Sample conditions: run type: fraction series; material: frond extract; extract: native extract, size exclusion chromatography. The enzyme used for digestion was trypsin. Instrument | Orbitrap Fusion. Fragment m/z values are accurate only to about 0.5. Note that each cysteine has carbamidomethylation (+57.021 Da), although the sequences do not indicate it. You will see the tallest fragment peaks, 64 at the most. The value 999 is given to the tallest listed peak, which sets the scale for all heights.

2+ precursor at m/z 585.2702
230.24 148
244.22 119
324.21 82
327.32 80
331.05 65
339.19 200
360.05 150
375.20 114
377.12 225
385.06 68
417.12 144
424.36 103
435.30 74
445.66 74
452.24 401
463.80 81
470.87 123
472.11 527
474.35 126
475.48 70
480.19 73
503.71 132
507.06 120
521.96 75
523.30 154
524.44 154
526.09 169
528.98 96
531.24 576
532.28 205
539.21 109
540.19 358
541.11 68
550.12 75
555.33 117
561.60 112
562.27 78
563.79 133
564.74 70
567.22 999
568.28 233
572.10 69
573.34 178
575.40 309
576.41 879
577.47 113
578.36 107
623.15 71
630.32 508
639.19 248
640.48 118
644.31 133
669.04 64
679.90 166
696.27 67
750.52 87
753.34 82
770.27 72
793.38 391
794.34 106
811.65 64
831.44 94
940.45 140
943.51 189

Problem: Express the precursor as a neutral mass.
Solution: 1168.526 Da [(m/z − 1.00728) × 2].

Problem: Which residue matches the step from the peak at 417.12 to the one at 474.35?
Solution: The gap comes to 57.23. The residue that fits is glycine (G), residue mass 57.02.

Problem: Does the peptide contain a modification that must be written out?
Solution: No reportable modification.

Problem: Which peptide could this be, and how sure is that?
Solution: DNFYVGGGGQR
Confidence: almost certain, 99%
Other contenders: none

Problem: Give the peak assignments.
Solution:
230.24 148 ?
244.22 119 ?
324.21 82 ?
327.32 80 ?
331.05 65 ?
339.19 200 ?
360.05 150 b3-NH3 or y3
375.20 114 ?
377.12 225 b3
385.06 68 ?
417.12 144 y4
424.36 103 ?
435.30 74 ?
445.66 74 ?
452.24 401 ?
463.80 81 ?
470.87 123 y9++
472.11 527 ?
474.35 126 y5
475.48 70 ?
480.19 73 ?
503.71 132 ?
507.06 120 ?
521.96 75 ?
523.30 154 ?
524.44 154 ?
526.09 169 ?
528.98 96 ?
531.24 576 y6
532.28 205 y6 iso1
539.21 109 ?
540.19 358 b4
541.11 68 b4 iso1
550.12 75 ?
555.33 117 ?
561.60 112 ?
562.27 78 ?
563.79 133 ?
564.74 70 ?
567.22 999 ?
568.28 233 ?
572.10 69 ?
573.34 178 ?
575.40 309 ?
576.41 879 precursor-H2O++
577.47 113 ?
578.36 107 ?
623.15 71 ?
630.32 508 y7
639.19 248 b5
640.48 118 ?
644.31 133 ?
669.04 64 ?
679.90 166 ?
696.27 67 b6
750.52 87 ?
753.34 82 b7
770.27 72 ?
793.38 391 y8
794.34 106 y8 iso1
811.65 64 ?
831.44 94 ?
940.45 140 y9
943.51 189 ?

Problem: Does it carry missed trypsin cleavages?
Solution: No missed sites.

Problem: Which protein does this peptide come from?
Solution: Peptidase A1 domain-containing protein (KP509_10G010900, A0A8T2TYC7), residues 251 to 261.

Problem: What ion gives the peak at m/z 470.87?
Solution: m/z 470.87 is labelled y9++, which refers to the last 9 residues (FYVGGGGQR), charge 2+.

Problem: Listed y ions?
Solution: y4, y5, y6, y7, y8 and y9.